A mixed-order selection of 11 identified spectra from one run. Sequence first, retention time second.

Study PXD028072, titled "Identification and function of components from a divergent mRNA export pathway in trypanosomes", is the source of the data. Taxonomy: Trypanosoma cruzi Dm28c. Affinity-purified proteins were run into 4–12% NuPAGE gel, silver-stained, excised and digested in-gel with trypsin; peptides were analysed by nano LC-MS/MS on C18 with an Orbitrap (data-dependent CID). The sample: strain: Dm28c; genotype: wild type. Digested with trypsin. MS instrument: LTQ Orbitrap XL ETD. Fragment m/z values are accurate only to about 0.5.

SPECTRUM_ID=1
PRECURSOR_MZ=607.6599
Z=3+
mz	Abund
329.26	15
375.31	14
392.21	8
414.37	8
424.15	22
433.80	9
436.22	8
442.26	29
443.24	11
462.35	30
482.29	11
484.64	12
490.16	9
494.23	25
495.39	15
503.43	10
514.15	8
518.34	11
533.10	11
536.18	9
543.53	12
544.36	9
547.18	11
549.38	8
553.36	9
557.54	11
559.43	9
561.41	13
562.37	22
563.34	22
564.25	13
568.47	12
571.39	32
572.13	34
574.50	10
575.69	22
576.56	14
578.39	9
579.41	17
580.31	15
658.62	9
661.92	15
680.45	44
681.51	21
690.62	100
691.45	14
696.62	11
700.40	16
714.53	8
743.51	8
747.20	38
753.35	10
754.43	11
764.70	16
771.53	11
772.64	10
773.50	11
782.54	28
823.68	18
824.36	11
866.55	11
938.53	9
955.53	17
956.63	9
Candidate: GTVAIGSGLQAWAFSVTR
Match probability: 98%
Identified fragments: y13++ at 690.62 | y6 at 680.45 | y14++ at 747.20 | b12++ at 571.39 | y4 at 462.35 | b5 at 442.26 | y15++ at 782.54 | y6 13C at 681.51 | b11 at 955.53 | y12++ at 661.92 | b4 at 329.26 | y3 at 375.31 | b5 13C at 443.24 | y7 at 866.55 | b16++ or y15-H2O++ at 773.50 | y7++ or b10-H2O++ at 433.80 | b11 13C at 956.63
RT (min): 66.2

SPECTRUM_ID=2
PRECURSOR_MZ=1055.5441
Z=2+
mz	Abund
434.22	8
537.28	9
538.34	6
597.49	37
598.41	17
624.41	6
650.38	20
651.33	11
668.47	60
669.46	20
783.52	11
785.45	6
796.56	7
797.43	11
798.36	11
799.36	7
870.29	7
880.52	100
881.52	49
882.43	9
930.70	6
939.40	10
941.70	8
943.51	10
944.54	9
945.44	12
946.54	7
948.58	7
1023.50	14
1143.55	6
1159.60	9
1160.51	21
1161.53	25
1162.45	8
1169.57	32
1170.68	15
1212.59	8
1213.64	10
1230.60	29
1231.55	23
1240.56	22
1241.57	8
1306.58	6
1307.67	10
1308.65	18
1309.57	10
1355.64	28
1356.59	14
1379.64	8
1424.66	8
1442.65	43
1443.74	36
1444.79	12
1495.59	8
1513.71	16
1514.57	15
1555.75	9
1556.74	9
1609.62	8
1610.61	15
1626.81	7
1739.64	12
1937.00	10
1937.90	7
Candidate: ELLQALSDAEC[Carbamidomethyl]PDAPLLVR
Match probability: 99%
Identified fragments: y8 at 880.52 | y6 at 668.47 | y8 13C at 881.52 | y13 at 1442.65 | y5 at 597.49 | y13 13C at 1443.74 | y10 at 1169.57 | b11 at 1230.60 | y12 at 1355.64 | b11 13C at 1231.55 | y11 at 1240.56 | b6-H2O at 650.38 | y6 13C at 669.46 | y5 13C at 598.41 | b14 at 1513.71 | b15 at 1610.61 | y10 13C at 1170.68 | b14 13C at 1514.57 | y9-NH3 at 1023.50 | y12 13C at 1356.59 | y7 at 783.52 | b5-H2O at 537.28 | y14 at 1555.75 | y14 13C at 1556.74 | b11-H2O at 1212.59 | b14-H2O at 1495.59 | y11 13C at 1241.57 | y15 at 1626.81
RT (min): 66.5

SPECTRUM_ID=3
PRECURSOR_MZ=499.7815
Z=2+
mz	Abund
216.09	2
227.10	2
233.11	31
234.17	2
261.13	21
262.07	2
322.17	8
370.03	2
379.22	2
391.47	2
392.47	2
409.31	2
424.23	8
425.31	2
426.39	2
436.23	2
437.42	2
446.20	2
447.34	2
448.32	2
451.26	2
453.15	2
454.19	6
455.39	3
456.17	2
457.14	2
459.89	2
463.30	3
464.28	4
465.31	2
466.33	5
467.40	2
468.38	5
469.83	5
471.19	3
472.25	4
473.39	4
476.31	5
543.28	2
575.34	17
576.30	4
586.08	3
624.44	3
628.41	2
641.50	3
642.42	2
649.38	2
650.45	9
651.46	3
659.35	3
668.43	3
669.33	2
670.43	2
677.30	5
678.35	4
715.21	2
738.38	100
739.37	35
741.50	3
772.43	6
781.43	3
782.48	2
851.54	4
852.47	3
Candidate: FLYVDITK
Match probability: 98%
Identified fragments: y6 at 738.38 | y6 13C at 739.37 | a2 at 233.11 | b2 at 261.13 | y5 at 575.34 | b3 at 424.23 | y4 at 476.31 | y5 13C at 576.30 | y7 at 851.54 | b7 at 852.47 | b3 13C at 425.31
RT (min): 53.2

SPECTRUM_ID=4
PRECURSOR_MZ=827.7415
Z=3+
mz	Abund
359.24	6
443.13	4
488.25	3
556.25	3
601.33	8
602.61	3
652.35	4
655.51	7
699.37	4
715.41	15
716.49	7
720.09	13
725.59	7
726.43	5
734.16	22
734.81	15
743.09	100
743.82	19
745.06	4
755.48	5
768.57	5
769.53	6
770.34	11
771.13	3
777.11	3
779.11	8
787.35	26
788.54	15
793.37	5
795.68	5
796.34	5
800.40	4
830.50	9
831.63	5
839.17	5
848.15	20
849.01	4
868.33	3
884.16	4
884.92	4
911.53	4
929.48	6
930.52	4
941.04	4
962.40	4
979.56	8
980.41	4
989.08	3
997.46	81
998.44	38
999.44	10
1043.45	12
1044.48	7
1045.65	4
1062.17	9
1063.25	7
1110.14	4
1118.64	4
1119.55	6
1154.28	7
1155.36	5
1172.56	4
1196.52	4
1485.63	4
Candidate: KVDEEGEPLPTNENVDNLELAR
Match probability: 99%
Identified fragments: y13++ at 743.09 | b9 or b18++ at 997.46 | b7 at 787.35 | y13-H2O++ at 734.16 | y15++ at 848.15 | b7 13C at 788.54 | y6 at 715.41 | b13++ at 720.09 | y9 at 1043.45 | b7-NH3 at 770.34 | y7 at 830.50 | b19++ at 1062.17 | b9-H2O at 979.56 | b21++ at 1154.28 | y6 13C at 716.49 | b12++ at 655.51 | y9 13C at 1044.48 | y3 at 359.24 | y8 at 929.48 | y7 13C at 831.63 | y8-H2O at 911.53 | b16++ at 884.16 | y8 13C at 930.52 | y10 at 1172.56 | y4 at 488.25
RT (min): 48.3

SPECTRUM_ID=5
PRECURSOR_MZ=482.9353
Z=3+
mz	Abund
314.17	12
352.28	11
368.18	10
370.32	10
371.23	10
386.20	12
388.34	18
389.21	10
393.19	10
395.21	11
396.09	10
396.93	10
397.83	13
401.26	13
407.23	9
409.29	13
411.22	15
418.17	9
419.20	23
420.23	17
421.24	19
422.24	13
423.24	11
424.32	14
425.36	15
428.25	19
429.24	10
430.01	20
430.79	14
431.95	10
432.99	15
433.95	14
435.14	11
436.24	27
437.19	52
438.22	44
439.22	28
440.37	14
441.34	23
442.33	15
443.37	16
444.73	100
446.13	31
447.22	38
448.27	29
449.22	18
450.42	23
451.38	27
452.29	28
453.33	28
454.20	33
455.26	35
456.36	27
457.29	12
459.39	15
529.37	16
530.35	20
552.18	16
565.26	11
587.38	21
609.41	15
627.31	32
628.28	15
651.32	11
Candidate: DRRPPPTPAANVR
Match probability: 95%
Identified fragments: y12+++ at 444.73 | y6 at 627.31 | y5 or b10++ at 530.35 | b3 at 428.25 | y3 at 388.34 | y4 or b8++ at 459.39 | y6 13C at 628.28
RT (min): 26.1

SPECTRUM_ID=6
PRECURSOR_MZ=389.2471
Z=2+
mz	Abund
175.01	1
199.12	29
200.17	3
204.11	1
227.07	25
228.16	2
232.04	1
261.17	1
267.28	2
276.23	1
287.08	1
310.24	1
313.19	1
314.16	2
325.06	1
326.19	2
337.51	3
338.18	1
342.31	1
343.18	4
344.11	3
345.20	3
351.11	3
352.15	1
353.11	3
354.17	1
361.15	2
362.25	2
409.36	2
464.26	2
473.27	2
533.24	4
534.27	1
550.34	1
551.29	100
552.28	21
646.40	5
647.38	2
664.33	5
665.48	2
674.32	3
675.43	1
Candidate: LLSLFGK
Match probability: 99%
Identified fragments: y5 at 551.29 | a2 at 199.12 | b2 at 227.07 | y5 13C at 552.28 | y6-H2O at 646.40 | y6 at 664.33 | y5-H2O at 533.24 | y3 at 351.11 | y4 at 464.26 | y6 13C at 665.48
RT (min): 54.5

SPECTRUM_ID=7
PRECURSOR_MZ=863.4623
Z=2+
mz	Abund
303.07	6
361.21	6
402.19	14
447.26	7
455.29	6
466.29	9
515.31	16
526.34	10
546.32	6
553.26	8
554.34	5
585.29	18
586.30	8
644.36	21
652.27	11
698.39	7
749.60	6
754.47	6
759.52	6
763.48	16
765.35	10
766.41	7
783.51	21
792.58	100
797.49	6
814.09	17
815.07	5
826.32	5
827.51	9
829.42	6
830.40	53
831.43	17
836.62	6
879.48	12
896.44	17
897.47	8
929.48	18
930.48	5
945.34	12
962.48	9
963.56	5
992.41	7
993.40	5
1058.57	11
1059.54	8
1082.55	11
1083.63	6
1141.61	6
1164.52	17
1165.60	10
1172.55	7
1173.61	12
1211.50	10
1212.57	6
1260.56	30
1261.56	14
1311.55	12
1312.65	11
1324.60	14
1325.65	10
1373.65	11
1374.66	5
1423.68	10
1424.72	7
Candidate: AAPLLSDEVWEIVQR
Match probability: 99%
Identified fragments: y13++ at 792.58 | y6 at 830.40 | y10 at 1260.56 | y5 at 644.36 | y13-H2O++ at 783.51 | y7 at 929.48 | y6 13C at 831.43 | b9 at 896.44 | y4 at 515.31 | y3 at 402.19 | y10 13C at 1261.56 | b12 at 1324.60 | y9 at 1173.61 | y11 at 1373.65 | y8 at 1058.57 | b10 at 1082.55 | b11 at 1211.50 | b13 at 1423.68 | b12 13C at 1325.65 | b5 at 466.29 | b6 at 553.26 | b9 13C at 897.47 | y8 13C at 1059.54 | b13 13C at 1424.72 | y2 at 303.07 | b11 13C at 1212.57 | b10 13C at 1083.63 | b8 at 797.49 | y7 13C at 930.48 | y11 13C at 1374.66
RT (min): 68.6

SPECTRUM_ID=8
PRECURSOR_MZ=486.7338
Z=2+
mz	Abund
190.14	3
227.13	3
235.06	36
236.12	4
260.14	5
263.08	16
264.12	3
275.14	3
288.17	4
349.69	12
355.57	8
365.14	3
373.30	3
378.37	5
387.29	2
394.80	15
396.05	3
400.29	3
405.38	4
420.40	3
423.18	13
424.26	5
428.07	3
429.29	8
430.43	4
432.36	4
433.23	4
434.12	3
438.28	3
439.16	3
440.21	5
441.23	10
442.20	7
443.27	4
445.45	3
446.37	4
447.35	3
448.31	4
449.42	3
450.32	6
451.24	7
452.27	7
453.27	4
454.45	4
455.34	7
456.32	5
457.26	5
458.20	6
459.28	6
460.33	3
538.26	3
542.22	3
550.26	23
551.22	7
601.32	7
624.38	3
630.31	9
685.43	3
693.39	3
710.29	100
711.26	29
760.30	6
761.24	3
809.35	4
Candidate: YVC[Carbamidomethyl]GQFAK
Match probability: 90%
Identified fragments: y6 at 710.29 | a2 at 235.06 | y6 13C at 711.26 | y5 at 550.26 | b2 at 263.08 | b3 at 423.18 | y6++ at 355.57 | y5 13C at 551.22 | y3 at 365.14
RT (min): 31.7

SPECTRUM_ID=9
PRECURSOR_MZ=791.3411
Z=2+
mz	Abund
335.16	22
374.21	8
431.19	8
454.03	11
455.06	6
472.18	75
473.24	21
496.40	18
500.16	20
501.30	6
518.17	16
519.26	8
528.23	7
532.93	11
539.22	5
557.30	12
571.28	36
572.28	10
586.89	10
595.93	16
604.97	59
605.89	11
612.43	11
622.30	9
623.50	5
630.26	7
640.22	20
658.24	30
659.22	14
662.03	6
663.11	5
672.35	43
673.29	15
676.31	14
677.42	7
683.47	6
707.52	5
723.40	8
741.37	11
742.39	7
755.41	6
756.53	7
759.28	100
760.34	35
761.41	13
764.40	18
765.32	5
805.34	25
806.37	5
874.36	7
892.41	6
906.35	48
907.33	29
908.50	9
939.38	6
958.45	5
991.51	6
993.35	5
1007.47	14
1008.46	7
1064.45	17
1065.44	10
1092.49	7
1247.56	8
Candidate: [Gln->pyro-Glu]-QFDGSGTFSTVHC[Carbamidomethyl]R
Match probability: 99%
Identified fragments: y6 at 759.28 | y3 at 472.18 | y11++ at 604.97 | y7 at 906.35 | y5 at 672.35 | y4 at 571.28 | y6 13C at 760.34 | b7-H2O at 658.24 | y7 13C at 907.33 | b8-H2O at 805.34 | y2 at 335.16 | y3 13C at 473.24 | b5-H2O at 500.16 | y9 at 1064.45 | y11-H2O++ at 595.93 | b5 at 518.17 | y5 13C at 673.29 | y8 at 1007.47 | b7 at 676.31 | b6-H2O at 557.30 | y9++ at 532.93 | y6-H2O at 741.37 | y4 13C at 572.28 | y9 13C at 1065.44 | b12 at 1247.56 | b3 at 374.21 | b4 at 431.19 | y8 13C at 1008.46 | b11-H2O at 1092.49 | b7 13C at 677.42 | b9-H2O at 892.41 | b5-H2O 13C at 501.30 | b10-H2O at 993.35
RT (min): 47.3

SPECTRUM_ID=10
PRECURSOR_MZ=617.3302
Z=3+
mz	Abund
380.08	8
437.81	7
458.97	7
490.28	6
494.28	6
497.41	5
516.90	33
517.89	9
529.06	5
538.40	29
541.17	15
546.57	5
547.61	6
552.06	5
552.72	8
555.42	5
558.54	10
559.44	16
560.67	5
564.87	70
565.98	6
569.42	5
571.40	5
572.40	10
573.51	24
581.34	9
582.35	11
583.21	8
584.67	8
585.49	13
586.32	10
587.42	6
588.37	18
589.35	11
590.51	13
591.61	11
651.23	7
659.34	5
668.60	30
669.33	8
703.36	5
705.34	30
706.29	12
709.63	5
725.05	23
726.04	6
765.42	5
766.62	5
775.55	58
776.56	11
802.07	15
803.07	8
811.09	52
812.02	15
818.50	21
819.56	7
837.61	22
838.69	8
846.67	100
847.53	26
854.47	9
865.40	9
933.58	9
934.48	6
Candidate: SAAATLHQHDIGTLLSSK
Match probability: 99%
Identified fragments: y16++ at 846.67 | y14++ at 775.55 | y15++ at 811.09 | b10++ at 516.90 | y7 at 705.34 | y12++ at 668.60 | b11++ at 573.51 | y13++ at 725.05 | y8 at 818.50 | y15+++ at 541.17 | y7 13C at 706.29 | y9 at 933.58 | y8 13C at 819.56 | y9 13C at 934.48 | b15++ at 765.42
RT (min): 41.1

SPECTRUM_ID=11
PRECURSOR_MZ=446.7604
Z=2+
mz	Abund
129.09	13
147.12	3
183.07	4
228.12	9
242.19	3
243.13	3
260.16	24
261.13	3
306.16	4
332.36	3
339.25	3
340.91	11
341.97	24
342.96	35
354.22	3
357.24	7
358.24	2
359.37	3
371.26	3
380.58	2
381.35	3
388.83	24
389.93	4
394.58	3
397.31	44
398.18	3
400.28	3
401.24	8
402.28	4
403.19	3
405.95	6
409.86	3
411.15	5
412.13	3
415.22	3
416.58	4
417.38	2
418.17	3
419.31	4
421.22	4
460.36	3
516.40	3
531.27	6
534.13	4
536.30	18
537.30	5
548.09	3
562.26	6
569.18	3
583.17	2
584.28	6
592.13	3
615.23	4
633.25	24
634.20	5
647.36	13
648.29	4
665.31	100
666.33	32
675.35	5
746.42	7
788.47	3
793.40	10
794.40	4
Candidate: VKEFELK
Match probability: 99%
Identified fragments: y5 at 665.31 | y6++ at 397.31 | y5 13C at 666.33 | y2 at 260.16 | b5 at 633.25 | y4 at 536.30 | y5-H2O at 647.36 | y1-H2O at 129.09 | y6 at 793.40 | b2 at 228.12 | b3 at 357.24 | b6 at 746.42 | b5 13C at 634.20 | y4 13C at 537.30 | y6 13C at 794.40 | b5-H2O at 615.23 | y1 at 147.12 | y3-H2O at 371.26 | y2-H2O at 242.19 | b3-H2O at 339.25 | b3 13C at 358.24
RT (min): 32.1